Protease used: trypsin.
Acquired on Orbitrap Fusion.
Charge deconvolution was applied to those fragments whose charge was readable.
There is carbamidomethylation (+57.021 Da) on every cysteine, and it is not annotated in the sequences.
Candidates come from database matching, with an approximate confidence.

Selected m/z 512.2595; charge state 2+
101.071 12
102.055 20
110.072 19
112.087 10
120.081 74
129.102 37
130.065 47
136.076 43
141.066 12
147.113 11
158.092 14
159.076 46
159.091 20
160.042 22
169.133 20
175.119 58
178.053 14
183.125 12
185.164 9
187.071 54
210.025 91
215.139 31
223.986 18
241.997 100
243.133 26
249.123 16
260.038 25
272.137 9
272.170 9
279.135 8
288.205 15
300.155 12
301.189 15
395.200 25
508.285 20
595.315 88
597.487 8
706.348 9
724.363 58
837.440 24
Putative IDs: {"GELESLGYR": 0.99}
Theoretical neutral mass: 1022.5033 Da
Precursor error: +1.1 ppm
Matched intensity: 41%
Neutral mass: 1022.504 Da
Fragment annotation: imm E at 102.055; imm R-NH3 at 112.087; imm Y at 136.076; y(1)-NH3 at 158.092; a(2) at 159.076; y(1) at 175.119; b(2) at 187.071; b(3) at 300.155; y(3) at 395.200; y(4) at 508.285; y(5) at 595.315; y(6)-H2O at 706.348; y(6) at 724.363; y(7) at 837.440